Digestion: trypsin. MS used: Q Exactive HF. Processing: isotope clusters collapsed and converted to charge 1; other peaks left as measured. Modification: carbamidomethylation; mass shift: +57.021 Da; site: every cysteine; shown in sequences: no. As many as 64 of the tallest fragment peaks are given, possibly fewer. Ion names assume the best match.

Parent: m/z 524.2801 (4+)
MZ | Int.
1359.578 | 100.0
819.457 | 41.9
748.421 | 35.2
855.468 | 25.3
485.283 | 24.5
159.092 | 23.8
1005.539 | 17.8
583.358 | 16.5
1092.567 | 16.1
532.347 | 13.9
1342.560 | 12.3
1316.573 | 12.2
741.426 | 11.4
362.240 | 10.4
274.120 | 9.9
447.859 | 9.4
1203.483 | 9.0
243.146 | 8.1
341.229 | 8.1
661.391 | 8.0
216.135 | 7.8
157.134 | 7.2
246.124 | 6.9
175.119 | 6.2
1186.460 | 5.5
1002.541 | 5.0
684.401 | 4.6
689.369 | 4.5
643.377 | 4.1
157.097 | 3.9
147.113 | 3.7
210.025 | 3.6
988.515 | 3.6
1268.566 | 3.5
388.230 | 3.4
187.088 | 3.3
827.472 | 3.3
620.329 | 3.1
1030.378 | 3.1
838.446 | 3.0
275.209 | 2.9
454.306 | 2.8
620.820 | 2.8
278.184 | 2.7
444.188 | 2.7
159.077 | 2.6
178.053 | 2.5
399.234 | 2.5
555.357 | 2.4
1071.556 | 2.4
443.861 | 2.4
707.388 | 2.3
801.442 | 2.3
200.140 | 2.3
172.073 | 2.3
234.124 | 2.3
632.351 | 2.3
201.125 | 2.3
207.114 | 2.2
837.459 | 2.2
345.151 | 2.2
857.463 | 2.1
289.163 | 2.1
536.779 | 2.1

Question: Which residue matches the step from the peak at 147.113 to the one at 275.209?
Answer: The gap is 128.096, which matches lysine (K), residue mass 128.095.

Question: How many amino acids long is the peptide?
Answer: 19 residues.

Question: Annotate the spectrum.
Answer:
ion	m/z
y1	147.11
y2	275.21
y3	362.24
y5	532.35
y6	661.39
y7	748.42
y8	819.46
y9	1005.54
y10	1092.57
y11^2+	620.33
b3	341.23
b5	583.36
b6	684.40
b7	741.43
b8	855.47
b9	1002.54
y6-H2O	643.38
y8-H2O	801.44
y9-NH3	988.52
b8-H2O	837.46
b8-NH3	838.45
b10-H2O	1071.56
b10-NH3^2+	536.78
a2	157.13
a8	827.47
internal-TG	159.08
internal-GN	172.07
internal-IS	201.13
internal-SK	216.14
internal-SW-CO	246.12
internal-SW	274.12
internal-RIE	399.23
imm(W)	159.09

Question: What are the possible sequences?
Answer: ALRIETGNFSWASEGISKK
Conf.: 99%

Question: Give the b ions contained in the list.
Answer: b3, b5, b6, b7, b8 and b9.

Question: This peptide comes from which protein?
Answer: Small ribosomal subunit protein eS8A (RPS8A, P0CX39, Saccharomyces cerevisiae), residues 57 to 75.

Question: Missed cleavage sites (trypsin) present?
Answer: Count: 2. Location: after R3 and K18.

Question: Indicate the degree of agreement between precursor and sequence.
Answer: Expected m/z 524.2799; deviation +0.4 ppm.